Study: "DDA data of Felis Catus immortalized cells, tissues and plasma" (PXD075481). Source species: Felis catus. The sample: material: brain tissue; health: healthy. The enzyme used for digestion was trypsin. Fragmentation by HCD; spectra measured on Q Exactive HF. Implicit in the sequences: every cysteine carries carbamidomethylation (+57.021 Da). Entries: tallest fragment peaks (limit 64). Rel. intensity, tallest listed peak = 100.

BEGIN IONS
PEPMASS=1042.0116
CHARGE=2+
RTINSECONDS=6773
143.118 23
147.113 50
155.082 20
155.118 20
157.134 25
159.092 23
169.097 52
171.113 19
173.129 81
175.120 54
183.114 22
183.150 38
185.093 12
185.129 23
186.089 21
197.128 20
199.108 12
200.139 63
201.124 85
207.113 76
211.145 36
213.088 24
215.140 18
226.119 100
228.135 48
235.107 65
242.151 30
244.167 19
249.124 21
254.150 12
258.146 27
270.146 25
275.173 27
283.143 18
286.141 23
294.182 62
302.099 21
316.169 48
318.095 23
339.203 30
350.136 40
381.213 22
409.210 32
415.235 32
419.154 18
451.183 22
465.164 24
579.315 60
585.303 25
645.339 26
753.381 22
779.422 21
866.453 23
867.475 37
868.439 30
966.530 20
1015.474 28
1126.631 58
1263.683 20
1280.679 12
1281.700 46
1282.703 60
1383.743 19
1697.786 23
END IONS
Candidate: SLGQPLEDDIFDSGDIFSK (prob. 90%)
PTMs: none
Theoretical neutral mass: 2081.9793 Da
Precursor mass error: +14.1 ppm
Share of listed intensity explained: 20%
Bonds covered: 7 of 18
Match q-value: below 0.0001
Protein match: FAM21/CAPZIP domain-containing protein (LOC101096765, A0ABI7WTT3)
Location: 1111-1129
Taxon: Felis catus
Peak identities:
147.113  y1
173.129  a2
183.114  b2-H2O
201.124  b2
258.146  b3
381.213  y3
579.315  b6-NH3
753.381  y7
1015.474  y9
1697.786  y15